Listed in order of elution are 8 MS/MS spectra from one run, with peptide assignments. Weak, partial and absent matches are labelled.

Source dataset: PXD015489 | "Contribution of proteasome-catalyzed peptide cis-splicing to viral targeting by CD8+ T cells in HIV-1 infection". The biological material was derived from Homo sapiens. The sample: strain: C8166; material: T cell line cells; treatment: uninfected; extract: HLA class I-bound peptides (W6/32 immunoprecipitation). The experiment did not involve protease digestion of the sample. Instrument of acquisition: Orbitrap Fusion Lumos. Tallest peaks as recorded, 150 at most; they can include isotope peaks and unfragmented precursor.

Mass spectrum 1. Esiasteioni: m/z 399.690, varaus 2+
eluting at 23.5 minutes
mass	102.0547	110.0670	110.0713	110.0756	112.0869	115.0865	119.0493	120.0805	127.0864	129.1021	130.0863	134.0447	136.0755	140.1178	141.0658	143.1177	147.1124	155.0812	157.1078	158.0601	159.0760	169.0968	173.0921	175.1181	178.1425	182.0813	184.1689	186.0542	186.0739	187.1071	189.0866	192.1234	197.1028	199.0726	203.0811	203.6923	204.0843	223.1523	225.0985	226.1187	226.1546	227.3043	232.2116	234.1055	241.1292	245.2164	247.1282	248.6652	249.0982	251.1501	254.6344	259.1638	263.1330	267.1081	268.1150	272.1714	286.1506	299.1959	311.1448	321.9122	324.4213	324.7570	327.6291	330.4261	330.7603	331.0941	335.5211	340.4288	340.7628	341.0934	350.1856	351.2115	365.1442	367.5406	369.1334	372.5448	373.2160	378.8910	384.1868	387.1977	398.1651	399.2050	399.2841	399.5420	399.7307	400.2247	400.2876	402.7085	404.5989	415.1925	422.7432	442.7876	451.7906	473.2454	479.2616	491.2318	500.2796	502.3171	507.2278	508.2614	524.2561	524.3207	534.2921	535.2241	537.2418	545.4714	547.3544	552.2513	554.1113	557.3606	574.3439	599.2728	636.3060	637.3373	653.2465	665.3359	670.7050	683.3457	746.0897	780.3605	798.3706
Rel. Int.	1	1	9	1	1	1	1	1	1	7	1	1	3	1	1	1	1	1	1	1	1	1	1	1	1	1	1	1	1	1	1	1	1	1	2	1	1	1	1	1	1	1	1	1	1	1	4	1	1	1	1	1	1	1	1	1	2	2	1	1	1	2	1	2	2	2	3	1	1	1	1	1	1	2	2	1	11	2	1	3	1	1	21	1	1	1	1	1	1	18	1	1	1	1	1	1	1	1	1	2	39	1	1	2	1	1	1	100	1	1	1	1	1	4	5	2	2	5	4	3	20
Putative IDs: unassigned

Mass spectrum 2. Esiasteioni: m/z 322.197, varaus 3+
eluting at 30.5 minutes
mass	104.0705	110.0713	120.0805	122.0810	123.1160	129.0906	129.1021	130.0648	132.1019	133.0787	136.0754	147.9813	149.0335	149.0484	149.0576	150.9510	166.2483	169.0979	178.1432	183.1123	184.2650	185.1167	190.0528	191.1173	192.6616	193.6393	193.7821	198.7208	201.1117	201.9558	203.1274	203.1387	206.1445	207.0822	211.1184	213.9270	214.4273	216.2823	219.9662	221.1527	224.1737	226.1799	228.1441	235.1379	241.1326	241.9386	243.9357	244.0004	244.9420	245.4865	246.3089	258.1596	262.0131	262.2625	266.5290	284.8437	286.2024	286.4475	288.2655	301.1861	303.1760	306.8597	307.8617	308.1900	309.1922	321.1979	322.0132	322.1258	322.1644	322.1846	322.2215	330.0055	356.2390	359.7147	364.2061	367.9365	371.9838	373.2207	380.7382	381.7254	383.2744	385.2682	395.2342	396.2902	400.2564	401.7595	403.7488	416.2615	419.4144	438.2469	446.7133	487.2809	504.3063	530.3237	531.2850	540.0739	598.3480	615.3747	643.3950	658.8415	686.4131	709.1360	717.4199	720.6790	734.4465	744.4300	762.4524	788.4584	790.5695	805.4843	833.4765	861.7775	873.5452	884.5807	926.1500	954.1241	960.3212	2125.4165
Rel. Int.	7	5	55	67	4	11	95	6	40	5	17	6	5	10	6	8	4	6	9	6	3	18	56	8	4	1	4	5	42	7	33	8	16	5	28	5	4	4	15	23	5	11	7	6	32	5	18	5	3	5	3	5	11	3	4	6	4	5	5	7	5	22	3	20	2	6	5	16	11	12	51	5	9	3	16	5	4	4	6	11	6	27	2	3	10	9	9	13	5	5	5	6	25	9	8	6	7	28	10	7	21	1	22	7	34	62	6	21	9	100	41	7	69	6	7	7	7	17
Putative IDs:
* ARKMKFAL [95%]
Residues the ladder does not order: A1-R2
Fragment annotation: 805.4843 [a7]; 744.4300 [b6-H2O]; 120.0805 [imm. F]; 833.4765 [b7]; 132.1019 [y1]; 734.4465 [a6]; 211.1184 [b2-NH3]; 615.3747 [b5]; 308.1900 [b5²⁺]; 381.7254 [b6²⁺]; 356.2390 [b3]; 203.1387 [y2]; 228.1441 [b2]; 598.3480 [b5-NH3]; 762.4524 [b6]; 487.2809 [b4]; 235.1379 [b4-H2O²⁺]

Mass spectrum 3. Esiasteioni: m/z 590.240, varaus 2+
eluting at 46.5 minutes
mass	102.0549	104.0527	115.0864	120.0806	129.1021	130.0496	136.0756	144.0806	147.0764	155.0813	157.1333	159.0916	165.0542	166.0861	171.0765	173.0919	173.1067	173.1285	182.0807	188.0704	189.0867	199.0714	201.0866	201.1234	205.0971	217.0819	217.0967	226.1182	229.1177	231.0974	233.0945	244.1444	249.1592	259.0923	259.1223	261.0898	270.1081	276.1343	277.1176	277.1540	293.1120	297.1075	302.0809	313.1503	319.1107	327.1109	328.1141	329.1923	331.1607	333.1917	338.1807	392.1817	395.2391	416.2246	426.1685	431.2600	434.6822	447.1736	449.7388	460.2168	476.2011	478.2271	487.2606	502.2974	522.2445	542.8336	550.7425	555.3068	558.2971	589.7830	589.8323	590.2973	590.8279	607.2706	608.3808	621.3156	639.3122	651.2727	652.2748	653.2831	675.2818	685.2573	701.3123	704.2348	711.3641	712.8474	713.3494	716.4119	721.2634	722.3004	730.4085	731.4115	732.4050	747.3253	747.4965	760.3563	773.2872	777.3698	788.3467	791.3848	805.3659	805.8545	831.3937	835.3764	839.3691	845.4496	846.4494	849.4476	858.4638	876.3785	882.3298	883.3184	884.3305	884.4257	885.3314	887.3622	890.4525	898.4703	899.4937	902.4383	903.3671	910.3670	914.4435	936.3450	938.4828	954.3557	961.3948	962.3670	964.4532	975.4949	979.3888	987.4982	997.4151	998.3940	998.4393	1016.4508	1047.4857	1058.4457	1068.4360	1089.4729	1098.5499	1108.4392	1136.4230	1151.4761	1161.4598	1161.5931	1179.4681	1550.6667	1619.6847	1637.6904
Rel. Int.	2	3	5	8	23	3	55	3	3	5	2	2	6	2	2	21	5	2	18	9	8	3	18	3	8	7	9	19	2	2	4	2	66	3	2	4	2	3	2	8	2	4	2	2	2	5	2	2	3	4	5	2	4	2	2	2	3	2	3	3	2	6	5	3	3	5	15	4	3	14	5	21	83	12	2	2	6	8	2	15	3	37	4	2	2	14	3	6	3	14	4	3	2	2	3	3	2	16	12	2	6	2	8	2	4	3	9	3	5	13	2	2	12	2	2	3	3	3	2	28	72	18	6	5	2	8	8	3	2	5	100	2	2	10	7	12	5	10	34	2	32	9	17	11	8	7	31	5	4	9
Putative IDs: no peptide assigned

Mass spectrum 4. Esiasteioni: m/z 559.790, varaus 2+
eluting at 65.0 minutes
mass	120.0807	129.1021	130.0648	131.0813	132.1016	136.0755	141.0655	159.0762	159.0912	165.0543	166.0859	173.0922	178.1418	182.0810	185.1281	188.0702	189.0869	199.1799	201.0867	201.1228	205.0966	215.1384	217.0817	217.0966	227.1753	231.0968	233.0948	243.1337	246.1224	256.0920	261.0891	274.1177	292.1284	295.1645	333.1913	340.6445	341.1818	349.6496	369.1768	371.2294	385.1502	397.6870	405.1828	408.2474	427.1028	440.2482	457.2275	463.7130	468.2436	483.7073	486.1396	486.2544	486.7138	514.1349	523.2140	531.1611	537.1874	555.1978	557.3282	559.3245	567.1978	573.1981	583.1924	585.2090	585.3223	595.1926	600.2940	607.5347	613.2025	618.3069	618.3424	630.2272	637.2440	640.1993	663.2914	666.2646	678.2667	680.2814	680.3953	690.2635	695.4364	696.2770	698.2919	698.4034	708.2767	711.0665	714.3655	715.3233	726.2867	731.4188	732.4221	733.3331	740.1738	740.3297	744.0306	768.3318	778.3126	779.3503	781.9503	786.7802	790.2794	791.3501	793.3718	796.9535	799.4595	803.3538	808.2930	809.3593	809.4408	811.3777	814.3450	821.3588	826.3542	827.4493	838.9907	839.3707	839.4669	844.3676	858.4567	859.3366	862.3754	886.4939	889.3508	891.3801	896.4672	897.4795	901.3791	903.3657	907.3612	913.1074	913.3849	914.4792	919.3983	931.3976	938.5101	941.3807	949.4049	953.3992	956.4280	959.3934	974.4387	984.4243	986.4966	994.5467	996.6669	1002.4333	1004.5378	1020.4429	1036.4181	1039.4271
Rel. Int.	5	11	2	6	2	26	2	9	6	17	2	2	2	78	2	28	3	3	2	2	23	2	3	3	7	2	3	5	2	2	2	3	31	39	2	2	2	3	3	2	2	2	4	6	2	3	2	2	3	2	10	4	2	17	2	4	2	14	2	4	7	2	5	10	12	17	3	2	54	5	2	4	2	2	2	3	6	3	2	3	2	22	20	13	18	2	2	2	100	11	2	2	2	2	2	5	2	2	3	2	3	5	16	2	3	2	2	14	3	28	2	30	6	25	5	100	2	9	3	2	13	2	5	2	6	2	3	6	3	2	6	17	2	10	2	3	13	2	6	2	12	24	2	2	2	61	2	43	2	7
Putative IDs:
* KELDVLESW [90%]
Residues the ladder does not order: K1-L3
Fragment annotation: 292.1284 [y2]; 827.4493 [b7]; 205.0966 [y1]; 914.4792 [b8]; 698.4034 [b6]; 585.3223 [b5]; 159.0912 [imm. W]; 896.4672 [b8-H2O]; 486.2544 [b4]; 809.4408 [b7-H2O]; 274.1177 [y2-H2O]; 468.2436 [b4-H2O]; 371.2294 [b3]; 557.3282 [a5]; 680.3953 [b6-H2O]

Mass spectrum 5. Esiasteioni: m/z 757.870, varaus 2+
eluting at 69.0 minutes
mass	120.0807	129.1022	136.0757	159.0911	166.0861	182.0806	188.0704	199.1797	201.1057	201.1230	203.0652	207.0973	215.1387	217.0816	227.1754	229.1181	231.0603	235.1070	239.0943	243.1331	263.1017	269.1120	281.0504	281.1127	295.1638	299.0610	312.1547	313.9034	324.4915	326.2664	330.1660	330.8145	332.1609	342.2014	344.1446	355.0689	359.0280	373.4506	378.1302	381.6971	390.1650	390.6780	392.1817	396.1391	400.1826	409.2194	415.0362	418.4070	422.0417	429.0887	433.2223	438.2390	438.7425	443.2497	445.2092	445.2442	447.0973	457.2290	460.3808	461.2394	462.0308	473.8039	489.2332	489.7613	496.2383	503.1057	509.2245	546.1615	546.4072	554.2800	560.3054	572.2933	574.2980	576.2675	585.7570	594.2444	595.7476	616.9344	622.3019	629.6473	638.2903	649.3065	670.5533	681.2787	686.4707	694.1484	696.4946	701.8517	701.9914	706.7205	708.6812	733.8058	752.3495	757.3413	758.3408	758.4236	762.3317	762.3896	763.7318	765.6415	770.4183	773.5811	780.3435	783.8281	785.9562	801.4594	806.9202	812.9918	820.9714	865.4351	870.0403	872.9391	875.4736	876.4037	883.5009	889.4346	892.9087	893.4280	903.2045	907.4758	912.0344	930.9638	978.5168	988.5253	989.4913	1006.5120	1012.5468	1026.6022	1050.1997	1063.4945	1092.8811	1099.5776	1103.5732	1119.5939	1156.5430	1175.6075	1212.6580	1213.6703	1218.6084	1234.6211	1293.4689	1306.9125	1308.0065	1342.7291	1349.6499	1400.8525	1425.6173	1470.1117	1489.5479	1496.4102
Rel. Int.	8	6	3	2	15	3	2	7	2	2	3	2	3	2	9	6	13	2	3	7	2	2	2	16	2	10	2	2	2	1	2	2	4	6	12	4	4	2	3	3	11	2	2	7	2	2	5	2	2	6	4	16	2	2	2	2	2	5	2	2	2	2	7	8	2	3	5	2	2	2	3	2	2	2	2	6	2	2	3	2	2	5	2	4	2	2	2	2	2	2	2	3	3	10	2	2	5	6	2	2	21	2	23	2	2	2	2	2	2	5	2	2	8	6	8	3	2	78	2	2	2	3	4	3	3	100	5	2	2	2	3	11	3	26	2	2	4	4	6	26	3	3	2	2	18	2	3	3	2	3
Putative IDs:
* MPNNHSVILIDDF [98%]
Residues the ladder does not order: M1-H5
Fragment annotation: 1006.5120 [b9]; 893.4280 [b8]; 1119.5939 [b10]; 1234.6211 [b11]; 780.3435 [b7]; 1349.6499 [b12]; 281.1127 [y2]; 166.0861 [y1]; 231.0603 [DD internal]; 344.1446 [IDD internal]; 227.1754 [IL internal]; 120.0807 [imm. F]; 396.1391 [y3]; 199.1797 [IL-CO internal]; 876.4037 [b8-NH3]; 342.2014 [LID internal]; 594.2444 [b5]; 229.1181 [ID internal]; 509.2245 [y4]; 457.2290 [LIDD internal]; 649.3065 [PNNHSV internal]; 762.3317 [b7-H2O]; 865.4351 [a8]; 681.2787 [b6]; 978.5168 [a9]; 989.4913 [b9-NH3]; 203.0652 [DD-CO internal]; 560.3054 [b10²⁺]; 622.3019 [y5]; 378.1302 [y3-H2O]; 752.3495 [a7]; 263.1017 [y2-H2O]; 390.6780 [b7²⁺]; 201.1230 [ID-CO internal]; 201.1057 [a2]

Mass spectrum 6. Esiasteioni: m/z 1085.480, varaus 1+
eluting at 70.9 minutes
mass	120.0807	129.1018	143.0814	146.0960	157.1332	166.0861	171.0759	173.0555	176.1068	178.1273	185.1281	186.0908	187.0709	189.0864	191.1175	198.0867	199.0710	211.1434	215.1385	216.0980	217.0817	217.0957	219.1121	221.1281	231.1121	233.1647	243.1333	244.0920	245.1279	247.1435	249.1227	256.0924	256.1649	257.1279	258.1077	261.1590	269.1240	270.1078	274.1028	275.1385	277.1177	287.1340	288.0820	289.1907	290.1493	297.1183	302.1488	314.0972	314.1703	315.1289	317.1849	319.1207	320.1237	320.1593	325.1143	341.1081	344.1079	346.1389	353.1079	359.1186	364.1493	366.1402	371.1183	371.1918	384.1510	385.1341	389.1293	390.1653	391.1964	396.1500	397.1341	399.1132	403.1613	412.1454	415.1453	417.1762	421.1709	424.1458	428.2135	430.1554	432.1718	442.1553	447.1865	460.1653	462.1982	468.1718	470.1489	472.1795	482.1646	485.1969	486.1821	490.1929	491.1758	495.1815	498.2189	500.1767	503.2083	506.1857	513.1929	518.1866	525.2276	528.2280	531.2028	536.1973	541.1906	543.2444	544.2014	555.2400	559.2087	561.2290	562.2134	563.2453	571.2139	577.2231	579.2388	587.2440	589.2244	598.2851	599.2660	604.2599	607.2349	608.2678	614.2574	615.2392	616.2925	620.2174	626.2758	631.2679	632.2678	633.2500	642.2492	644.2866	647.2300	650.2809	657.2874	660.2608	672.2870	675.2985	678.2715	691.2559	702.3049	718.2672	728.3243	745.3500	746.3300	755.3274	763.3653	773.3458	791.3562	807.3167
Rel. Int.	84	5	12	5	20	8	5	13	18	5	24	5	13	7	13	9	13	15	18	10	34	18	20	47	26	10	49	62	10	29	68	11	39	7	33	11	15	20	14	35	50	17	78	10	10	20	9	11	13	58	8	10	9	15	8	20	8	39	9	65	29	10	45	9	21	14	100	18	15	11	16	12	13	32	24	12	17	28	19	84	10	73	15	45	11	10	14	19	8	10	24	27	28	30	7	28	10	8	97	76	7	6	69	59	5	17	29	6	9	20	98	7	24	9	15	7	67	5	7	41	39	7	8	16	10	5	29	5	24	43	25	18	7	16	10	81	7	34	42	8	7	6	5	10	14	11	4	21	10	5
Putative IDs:
* FTDGDAALEF [95%]
Residues the ladder does not order: F1-T2
Fragment annotation: 389.1293 [TDGD internal]; 120.0807 [imm. F]; 660.2608 [b7-H2O]; 288.0820 [DGD internal]; 518.1866 [b5-H2O]; 249.1227 [b2]; 589.2244 [b6-H2O]; 359.1186 [DGDA internal]; 244.0920 [GDA internal]; 536.1973 [b5]; 315.1289 [GDAA internal]; 277.1177 [y2-H2O]; 221.1281 [a2]; 678.2715 [b7]; 256.1649 [AAL internal]; 607.2349 [b6]; 258.1077 [DAA internal]; 364.1493 [b3]; 773.3458 [b8-H2O]; 421.1709 [b4]; 650.2809 [a7]; 579.2388 [a6]; 274.1028 [TDG internal]; 314.1703 [ALE internal]; 256.0924 [TDG-H2O internal]; 791.3562 [b8]; 371.1918 [DAAL internal]; 166.0861 [y1]; 763.3653 [a8]

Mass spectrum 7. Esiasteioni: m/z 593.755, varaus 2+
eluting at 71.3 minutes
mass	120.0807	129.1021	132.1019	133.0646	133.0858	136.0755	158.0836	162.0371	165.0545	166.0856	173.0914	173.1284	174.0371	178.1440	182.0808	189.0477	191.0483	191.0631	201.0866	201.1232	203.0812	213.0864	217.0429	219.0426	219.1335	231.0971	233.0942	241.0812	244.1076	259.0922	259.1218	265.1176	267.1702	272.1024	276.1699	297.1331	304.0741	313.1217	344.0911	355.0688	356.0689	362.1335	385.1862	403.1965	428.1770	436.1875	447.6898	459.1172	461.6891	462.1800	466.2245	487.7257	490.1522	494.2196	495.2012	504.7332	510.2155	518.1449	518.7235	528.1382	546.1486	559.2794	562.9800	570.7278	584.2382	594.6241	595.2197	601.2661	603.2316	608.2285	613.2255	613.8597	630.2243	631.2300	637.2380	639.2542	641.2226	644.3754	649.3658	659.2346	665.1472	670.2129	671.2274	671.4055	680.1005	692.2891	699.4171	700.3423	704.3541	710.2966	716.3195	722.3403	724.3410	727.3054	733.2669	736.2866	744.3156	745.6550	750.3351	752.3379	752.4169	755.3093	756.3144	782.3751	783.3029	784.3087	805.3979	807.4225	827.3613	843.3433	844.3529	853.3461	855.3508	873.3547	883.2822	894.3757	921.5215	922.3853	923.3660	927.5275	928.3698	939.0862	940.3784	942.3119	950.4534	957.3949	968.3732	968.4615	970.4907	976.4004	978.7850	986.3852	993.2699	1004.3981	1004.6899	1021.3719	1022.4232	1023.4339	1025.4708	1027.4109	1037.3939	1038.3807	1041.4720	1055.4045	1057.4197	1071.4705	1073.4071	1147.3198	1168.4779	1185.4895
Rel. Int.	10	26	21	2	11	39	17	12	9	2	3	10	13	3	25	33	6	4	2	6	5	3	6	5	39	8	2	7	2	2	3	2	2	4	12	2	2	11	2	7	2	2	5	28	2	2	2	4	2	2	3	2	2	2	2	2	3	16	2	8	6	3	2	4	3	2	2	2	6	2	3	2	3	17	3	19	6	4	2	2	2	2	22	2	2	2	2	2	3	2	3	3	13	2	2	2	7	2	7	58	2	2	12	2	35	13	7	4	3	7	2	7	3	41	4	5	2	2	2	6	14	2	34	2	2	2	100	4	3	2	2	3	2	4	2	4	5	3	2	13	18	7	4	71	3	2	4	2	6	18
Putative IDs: no confident match

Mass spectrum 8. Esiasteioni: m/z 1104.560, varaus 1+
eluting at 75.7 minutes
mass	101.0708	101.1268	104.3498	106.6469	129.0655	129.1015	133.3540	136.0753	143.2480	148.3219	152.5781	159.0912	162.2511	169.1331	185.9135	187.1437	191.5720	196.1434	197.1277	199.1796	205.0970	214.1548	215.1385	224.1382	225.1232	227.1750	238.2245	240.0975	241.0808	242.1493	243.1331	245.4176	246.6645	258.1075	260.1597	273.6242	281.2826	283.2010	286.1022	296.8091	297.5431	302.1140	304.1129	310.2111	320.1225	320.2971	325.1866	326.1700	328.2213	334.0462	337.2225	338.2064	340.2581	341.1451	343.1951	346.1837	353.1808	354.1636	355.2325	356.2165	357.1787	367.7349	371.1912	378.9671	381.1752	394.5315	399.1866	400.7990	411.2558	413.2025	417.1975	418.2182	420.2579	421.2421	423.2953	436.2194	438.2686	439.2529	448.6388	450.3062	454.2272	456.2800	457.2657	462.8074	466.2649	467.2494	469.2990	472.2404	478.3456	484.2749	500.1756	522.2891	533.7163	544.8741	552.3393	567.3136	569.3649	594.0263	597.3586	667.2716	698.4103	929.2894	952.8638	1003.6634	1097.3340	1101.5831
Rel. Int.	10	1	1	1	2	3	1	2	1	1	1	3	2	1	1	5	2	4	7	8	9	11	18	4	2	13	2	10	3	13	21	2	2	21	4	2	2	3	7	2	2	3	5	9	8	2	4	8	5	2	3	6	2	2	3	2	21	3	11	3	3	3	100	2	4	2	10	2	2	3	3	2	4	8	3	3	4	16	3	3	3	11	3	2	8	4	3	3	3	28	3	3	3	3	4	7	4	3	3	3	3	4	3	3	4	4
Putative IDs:
* IEQLLTSDW [95%]
Residues the ladder does not order: I1-E2
Fragment annotation: 371.1912 [b3]; 484.2749 [b4]; 243.1331 [b2]; 215.1385 [a2]; 456.2800 [a4]; 355.2325 [QLL internal]; 101.0708 [imm. Q]; 205.0970 [y1]; 310.2111 [LLT-H2O internal]; 320.1225 [y2]; 466.2649 [b4-H2O]; 286.1022 [TSD-H2O internal]; 328.2213 [LLT internal]; 304.1129 [TSD internal]; 467.2494 [b4-NH3]; 569.3649 [a5]; 417.1975 [LTSD internal]; 343.1951 [a3]; 302.1140 [y2-H2O]; 698.4103 [b6]; 597.3586 [b5]; 159.0912 [imm. W]